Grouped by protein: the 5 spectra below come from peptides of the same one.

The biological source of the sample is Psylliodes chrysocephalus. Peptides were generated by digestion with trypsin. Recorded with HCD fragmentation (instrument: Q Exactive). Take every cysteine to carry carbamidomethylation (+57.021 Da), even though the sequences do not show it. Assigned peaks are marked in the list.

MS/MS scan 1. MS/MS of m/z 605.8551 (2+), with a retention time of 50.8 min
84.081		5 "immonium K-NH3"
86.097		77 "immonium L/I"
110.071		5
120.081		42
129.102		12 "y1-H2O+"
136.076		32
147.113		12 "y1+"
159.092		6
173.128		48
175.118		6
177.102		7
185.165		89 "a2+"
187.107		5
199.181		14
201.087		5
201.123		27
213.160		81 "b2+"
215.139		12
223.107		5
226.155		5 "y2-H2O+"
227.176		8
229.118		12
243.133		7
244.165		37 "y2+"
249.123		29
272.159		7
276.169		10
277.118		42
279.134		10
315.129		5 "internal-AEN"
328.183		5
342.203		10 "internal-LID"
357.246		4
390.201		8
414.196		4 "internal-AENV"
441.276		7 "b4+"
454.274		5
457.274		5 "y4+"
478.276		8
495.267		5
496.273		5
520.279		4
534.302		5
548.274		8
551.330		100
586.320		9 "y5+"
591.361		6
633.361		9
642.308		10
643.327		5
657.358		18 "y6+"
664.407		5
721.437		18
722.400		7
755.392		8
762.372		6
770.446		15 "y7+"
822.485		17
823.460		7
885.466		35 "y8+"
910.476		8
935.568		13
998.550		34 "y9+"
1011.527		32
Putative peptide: VLIDLAENVPK - confident, 99%

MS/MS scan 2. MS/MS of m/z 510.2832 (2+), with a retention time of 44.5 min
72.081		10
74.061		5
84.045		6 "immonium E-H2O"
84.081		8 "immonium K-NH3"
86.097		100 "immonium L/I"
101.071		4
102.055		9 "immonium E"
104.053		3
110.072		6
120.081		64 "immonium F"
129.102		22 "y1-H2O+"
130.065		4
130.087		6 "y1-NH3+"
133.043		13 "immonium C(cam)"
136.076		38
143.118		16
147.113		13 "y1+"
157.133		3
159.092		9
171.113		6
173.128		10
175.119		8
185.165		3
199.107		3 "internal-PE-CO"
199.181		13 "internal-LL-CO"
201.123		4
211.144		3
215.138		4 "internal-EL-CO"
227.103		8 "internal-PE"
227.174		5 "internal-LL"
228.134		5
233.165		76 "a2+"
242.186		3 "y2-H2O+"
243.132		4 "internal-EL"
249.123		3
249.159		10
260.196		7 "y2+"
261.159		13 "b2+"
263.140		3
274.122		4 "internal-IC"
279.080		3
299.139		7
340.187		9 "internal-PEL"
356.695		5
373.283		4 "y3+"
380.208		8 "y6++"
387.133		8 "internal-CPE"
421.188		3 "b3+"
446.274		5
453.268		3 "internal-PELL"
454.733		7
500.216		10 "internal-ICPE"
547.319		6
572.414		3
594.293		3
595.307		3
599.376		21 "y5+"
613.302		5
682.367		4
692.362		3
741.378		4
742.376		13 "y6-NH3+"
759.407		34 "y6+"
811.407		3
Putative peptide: FICPELLK - confident, 98%

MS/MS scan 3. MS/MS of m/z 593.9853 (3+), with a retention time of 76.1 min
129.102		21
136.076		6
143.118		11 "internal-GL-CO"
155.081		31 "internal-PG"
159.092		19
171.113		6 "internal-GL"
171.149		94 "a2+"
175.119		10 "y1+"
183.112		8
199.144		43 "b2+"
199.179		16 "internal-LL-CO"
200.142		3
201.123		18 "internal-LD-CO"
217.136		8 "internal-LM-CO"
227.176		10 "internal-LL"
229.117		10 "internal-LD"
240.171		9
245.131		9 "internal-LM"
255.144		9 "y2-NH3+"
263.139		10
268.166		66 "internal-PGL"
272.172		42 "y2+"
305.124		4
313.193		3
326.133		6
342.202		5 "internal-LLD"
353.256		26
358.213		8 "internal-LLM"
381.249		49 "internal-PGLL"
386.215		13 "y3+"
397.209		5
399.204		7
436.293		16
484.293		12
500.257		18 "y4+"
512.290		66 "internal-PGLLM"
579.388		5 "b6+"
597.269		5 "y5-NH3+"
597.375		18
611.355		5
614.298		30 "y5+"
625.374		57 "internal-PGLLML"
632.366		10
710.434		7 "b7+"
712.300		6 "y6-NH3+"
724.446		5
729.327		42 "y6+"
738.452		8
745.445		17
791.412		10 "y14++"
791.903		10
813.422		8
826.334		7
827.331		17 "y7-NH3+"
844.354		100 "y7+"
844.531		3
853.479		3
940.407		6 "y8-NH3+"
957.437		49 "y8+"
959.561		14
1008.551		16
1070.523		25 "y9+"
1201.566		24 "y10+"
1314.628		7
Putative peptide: VVPGLLMLLDDNNNPR - confident, 99%

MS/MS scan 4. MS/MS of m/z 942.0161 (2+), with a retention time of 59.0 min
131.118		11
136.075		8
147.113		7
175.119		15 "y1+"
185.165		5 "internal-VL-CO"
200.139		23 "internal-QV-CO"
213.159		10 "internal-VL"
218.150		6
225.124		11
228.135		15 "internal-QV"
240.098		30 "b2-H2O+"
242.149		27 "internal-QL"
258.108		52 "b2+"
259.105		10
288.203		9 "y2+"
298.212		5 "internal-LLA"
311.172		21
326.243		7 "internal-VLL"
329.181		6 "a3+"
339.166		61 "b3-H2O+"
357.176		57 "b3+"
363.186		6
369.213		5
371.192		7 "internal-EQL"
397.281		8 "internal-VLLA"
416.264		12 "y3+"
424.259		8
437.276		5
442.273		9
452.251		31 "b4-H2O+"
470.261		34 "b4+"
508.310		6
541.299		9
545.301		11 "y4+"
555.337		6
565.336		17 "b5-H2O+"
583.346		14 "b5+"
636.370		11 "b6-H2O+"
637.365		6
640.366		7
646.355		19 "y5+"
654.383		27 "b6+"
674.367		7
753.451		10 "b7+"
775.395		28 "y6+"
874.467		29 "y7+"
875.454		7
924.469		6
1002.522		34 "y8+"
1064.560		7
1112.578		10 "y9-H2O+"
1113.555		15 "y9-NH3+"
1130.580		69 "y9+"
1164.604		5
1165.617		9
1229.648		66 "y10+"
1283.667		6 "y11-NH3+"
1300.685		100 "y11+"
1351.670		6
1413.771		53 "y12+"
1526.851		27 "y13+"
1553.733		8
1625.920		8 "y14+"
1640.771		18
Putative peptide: EQVLLAVQQVETEQLR - confident, 99%

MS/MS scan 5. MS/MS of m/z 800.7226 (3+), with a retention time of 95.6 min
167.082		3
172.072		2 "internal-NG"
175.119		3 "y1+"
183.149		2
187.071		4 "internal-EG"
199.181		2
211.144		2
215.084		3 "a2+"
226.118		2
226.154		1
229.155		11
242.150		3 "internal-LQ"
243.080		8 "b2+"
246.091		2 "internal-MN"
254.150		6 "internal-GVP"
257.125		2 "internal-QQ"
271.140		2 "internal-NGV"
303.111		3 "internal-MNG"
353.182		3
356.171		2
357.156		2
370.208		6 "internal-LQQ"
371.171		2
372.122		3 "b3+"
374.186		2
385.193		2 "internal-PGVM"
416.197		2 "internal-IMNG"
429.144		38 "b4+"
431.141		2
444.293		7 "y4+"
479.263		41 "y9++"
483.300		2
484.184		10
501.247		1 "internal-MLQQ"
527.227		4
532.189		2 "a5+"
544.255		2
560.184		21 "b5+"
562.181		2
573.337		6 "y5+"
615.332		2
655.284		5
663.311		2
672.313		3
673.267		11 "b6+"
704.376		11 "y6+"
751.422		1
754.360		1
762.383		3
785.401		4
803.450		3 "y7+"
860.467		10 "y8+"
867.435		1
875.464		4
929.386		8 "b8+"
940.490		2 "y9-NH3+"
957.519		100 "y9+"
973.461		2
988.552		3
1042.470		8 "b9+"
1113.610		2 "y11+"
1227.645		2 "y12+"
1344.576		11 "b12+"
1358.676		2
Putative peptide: (-17.03)-QMEGMLQQIMNGVPGVMEGVLR - confident, 99%

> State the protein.
Uncharacterized protein (PSYICH_LOCUS3710, A0A9P0CPN2).

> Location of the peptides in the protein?
EQVLLAVQQVETEQLR (61-76), VLIDLAENVPK (210-220), QMEGMLQQIMNGVPGVMEGVLR (364-385), VVPGLLMLLDDNNNPR (421-436), FICPELLK (727-734).

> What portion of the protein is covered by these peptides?
7% coverage, from 73 of 1079 residues.